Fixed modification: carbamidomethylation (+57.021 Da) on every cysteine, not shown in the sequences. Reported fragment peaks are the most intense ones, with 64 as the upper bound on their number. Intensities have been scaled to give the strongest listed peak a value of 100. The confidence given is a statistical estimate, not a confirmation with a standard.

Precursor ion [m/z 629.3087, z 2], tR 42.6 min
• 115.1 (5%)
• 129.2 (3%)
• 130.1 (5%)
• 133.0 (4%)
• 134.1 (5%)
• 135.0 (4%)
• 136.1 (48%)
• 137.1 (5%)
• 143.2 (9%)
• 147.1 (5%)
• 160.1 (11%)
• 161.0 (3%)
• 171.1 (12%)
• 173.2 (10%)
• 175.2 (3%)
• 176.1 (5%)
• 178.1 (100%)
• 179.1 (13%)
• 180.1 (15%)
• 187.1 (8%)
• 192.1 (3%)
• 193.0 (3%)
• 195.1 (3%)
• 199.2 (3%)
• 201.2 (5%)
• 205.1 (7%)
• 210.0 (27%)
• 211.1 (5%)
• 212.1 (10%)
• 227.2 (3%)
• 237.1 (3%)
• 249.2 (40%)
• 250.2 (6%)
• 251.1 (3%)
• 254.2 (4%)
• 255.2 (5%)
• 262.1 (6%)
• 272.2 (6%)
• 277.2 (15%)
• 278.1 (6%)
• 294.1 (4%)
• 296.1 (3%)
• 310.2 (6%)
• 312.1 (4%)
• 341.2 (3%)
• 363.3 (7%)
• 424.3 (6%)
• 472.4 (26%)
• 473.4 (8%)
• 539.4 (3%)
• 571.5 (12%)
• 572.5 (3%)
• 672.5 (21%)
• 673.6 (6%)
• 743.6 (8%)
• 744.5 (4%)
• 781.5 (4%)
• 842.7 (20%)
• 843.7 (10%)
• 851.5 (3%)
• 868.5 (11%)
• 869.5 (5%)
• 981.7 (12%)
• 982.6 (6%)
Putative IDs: {"YLLSNQDNYK": "highly likely, 95%"}
Modified residues: none
Formula: C56H84N14O19
Calculated mass: 1256.6037 Da
Error: -0.7 ppm
Matched intensity: 20%
Termini: one end was not made by the enzyme
Labelled peaks:
• 115.1 (5%) [unknown]
• 129.2 (3%) [y1-H2O]
• 130.1 (5%) [y1-NH3]
• 133.0 (4%) [unknown]
• 134.1 (5%) [unknown]
• 135.0 (4%) [unknown]
• 136.1 (48%) [unknown]
• 137.1 (5%) [unknown]
• 143.2 (9%) [unknown]
• 147.1 (5%) [y1]
• 160.1 (11%) [unknown]
• 161.0 (3%) [unknown]
• 171.1 (12%) [unknown]
• 173.2 (10%) [unknown]
• 175.2 (3%) [unknown]
• 176.1 (5%) [unknown]
• 178.1 (100%) [unknown]
• 179.1 (13%) [unknown]
• 180.1 (15%) [unknown]
• 187.1 (8%) [unknown]
• 192.1 (3%) [unknown]
• 193.0 (3%) [unknown]
• 195.1 (3%) [unknown]
• 199.2 (3%) [unknown]
• 201.2 (5%) [unknown]
• 205.1 (7%) [unknown]
• 210.0 (27%) [unknown]
• 211.1 (5%) [unknown]
• 212.1 (10%) [unknown]
• 227.2 (3%) [unknown]
• 237.1 (3%) [unknown]
• 249.2 (40%) [a2]
• 250.2 (6%) [unknown]
• 251.1 (3%) [unknown]
• 254.2 (4%) [unknown]
• 255.2 (5%) [unknown]
• 262.1 (6%) [unknown]
• 272.2 (6%) [unknown]
• 277.2 (15%) [b2]
• 278.1 (6%) [unknown]
• 294.1 (4%) [unknown]
• 296.1 (3%) [unknown]
• 310.2 (6%) [y2]
• 312.1 (4%) [unknown]
• 341.2 (3%) [unknown]
• 363.3 (7%) [unknown]
• 424.3 (6%) [y3]
• 472.4 (26%) [unknown]
• 473.4 (8%) [unknown]
• 539.4 (3%) [y4]
• 571.5 (12%) [unknown]
• 572.5 (3%) [unknown]
• 672.5 (21%) [unknown]
• 673.6 (6%) [unknown]
• 743.6 (8%) [unknown]
• 744.5 (4%) [unknown]
• 781.5 (4%) [y6]
• 842.7 (20%) [unknown]
• 843.7 (10%) [unknown]
• 851.5 (3%) [y7-NH3]
• 868.5 (11%) [y7]
• 869.5 (5%) [y7 13C]
• 981.7 (12%) [y8]
• 982.6 (6%) [y8 13C]

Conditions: Proteolytic enzyme: trypsin. Ion dissociation was performed by HCD. The fragment scans are low resolution (about ±0.5 m/z).